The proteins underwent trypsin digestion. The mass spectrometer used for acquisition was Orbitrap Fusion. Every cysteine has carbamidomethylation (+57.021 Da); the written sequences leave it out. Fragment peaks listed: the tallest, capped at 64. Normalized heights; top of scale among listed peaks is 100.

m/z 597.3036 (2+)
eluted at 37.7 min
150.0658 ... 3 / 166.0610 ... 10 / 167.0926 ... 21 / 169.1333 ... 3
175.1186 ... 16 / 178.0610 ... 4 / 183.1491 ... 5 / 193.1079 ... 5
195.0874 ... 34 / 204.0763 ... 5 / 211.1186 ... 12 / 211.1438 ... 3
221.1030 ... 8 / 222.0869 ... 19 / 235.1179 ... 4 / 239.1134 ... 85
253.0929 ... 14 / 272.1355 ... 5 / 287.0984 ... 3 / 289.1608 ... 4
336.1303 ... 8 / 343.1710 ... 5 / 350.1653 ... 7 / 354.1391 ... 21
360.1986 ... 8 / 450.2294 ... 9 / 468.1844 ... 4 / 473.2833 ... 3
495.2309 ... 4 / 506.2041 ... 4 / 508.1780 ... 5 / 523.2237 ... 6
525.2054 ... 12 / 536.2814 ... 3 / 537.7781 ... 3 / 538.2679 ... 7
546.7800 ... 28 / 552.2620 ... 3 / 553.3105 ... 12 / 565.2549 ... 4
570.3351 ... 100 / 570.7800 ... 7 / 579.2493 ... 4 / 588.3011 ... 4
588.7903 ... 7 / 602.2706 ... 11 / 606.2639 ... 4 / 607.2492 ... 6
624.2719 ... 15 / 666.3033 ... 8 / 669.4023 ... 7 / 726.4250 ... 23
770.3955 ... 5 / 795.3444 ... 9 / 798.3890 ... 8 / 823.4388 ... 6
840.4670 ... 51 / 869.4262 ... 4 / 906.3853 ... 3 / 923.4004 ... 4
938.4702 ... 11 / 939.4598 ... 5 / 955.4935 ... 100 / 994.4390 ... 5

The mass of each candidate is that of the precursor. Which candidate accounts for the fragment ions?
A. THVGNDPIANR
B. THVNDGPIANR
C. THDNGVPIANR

THDNGVPIANR, candidate C. Matched b and y ions per candidate: 9 for A, 9 for B and 15 for C.

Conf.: very strong, 99%
Peak identities:
175.1186	y1
289.1608	y2
360.1986	y3
473.2833	y4
570.3351	y5
669.4023	y6
726.4250	y7
840.4670	y8
955.4935	y9
546.7800	y10++
239.1134	b2
354.1391	b3
468.1844	b4
525.2054	b5
624.2719	b6
272.1355	y2-NH3
343.1710	y3-NH3
553.3105	y5-NH3
823.4388	y8-NH3
938.4702	y9-NH3
537.7781	y10-H2O++
538.2679	y10-NH3++
221.1030	b2-H2O
336.1303	b3-H2O
508.1780	b5-NH3
606.2639	b6-H2O
607.2492	b6-NH3
211.1186	a2
588.3011	prec-H2O++
588.7903	prec-NH3++
183.1491	PI-CO internal
211.1438	PI internal
253.0929	HD internal
287.0984	DNG internal
Further peaks fit a co-eluting peptide: MRGQEPVAQETDSTSR, 3+, precursor 597.95. Ions: y4 450.2294, y5 565.2549, b5 602.2706, y6 666.3033, y7 795.3444, b7 798.3890, b8 869.4262, y8 923.4004, y9 994.4390